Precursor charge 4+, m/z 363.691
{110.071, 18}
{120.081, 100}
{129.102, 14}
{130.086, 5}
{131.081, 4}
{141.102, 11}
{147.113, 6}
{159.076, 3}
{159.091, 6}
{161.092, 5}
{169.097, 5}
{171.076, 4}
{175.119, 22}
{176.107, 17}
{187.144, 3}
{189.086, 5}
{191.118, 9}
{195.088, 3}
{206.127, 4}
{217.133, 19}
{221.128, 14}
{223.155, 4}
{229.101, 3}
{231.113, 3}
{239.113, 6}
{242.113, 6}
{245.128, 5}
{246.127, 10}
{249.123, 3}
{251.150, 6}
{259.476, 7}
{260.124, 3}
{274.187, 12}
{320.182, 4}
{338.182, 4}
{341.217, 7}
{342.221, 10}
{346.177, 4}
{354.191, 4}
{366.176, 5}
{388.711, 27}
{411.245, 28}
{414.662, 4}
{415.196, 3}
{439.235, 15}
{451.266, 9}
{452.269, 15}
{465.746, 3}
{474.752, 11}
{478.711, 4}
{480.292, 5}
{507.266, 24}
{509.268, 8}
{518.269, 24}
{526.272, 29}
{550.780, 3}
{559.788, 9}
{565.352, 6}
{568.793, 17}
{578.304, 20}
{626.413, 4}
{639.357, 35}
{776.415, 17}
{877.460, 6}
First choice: APFTSATHLDHVR (99%)
Modifications: none
Formula: C64H98N20O19
Monoisotopic mass: 1450.7317 Da
Intensity explained: 72%
Protein's organism: Homo sapiens
Precursor neutral mass: 1450.735 Da
Order not fixed by the main ion series: A1-P2
Marked peaks: 120.08 imm(F), 639.36 y5, 526.27 y4, 411.25 y3, 388.71 y6++, 518.27 y9++, 175.12 y1, 217.13 internal-PF-CO, 110.07 imm(H), 568.79 y10++, 776.42 y6, 439.24 y7++, 221.13 internal-FT-CO, 274.19 y2, 141.10 a2, 474.75 y8++, 559.79 y10-H2O++, 509.27 y9-H2O++, 259.48 y6+++, 239.11 internal-TH, 242.11 internal-TSA-H2O, 251.15 internal-HL, 877.46 y7, 161.09 internal-TS-CO, 245.13 internal-PF, 189.09 internal-TS, 169.10 b2, 366.18 internal-HLD, 171.08 internal-TS-H2O, 223.16 internal-HL-CO, 131.08 internal-SA-CO, 346.18 internal-PFT, 206.13 y3++, 320.18 y5++, 465.75 y8-H2O++, 159.08 internal-SA, 249.12 internal-FT, 260.12 internal-TSA, 231.11 internal-FT-H2O

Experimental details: This sample is of Homo sapiens origin. Sample conditions: clinical group: histologically normal; time: adult; material: B cells; extract: basic reversed-phase peptide fractionation; method: basic reversed-phase fractionation, LTQ Orbitrap Elite; fraction: 09. The proteins were cleaved with trypsin. Fragment ions were generated by HCD.